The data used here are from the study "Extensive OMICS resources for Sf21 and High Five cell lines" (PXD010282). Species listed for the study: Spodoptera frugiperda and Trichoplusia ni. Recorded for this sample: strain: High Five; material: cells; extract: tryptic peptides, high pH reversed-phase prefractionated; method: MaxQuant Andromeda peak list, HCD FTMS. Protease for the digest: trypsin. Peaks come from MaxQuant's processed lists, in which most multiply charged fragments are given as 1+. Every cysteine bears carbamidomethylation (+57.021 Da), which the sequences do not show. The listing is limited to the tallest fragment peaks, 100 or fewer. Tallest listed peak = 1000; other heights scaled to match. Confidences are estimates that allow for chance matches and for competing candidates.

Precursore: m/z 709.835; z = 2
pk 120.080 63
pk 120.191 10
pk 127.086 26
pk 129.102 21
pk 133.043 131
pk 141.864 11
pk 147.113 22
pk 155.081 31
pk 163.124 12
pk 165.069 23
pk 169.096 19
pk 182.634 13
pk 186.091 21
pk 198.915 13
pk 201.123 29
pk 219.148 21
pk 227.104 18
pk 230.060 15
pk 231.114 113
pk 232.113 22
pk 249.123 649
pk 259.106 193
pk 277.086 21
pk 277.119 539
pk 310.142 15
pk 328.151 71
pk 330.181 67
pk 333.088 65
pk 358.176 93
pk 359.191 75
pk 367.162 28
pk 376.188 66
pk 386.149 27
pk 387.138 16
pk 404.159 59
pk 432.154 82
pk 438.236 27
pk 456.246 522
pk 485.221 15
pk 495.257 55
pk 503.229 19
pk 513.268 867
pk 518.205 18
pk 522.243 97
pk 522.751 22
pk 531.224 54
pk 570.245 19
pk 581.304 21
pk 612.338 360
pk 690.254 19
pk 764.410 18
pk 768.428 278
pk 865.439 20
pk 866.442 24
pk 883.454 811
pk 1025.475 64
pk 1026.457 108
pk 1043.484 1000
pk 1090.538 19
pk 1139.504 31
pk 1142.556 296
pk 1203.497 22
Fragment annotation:
- 120.080: F immonium
- 127.086: internal-GP-CO
- 129.102: y1-H2O
- 133.043: C(cam) immonium
- 147.113: y1
- 155.081: internal-GP
- 249.123: a2
- 259.106: b2-H2O
- 277.119: b2
- 310.142: internal-PPD
- 333.088: internal-CN[Deamidated]G
- 358.176: b3-H2O
- 359.191: y3
- 367.162: internal-GPPD
- 376.188: b3
- 432.154: internal-VCN[Deamidated]G
- 438.236: y4-H2O
- 456.246: y4
- 495.257: y5-H2O
- 513.268: y5
- 518.205: b4-H2O
- 522.243: y10²⁺
- 612.338: y6
- 690.254: b6-H2O
- 768.428: y8
- 865.439: y9-H2O
- 883.454: y9
- 1025.475: y10-H2O
- 1026.457: y10-NH3
- 1043.484: y10
- 1142.556: y11
Assignment: EFVCN[Deamidated]GVVGPPDK
P(correct): 99%
Molecular formula: C62H95N15O21S
Monoisotopic mass: 1417.6548 Da
Share of listed intensity explained: 89%
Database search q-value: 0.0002
Species: Trichoplusia ni
Precursor neutral mass: 1417.655 Da
Order not shown by the fragments: E1-F2, G6-V7, P11-D12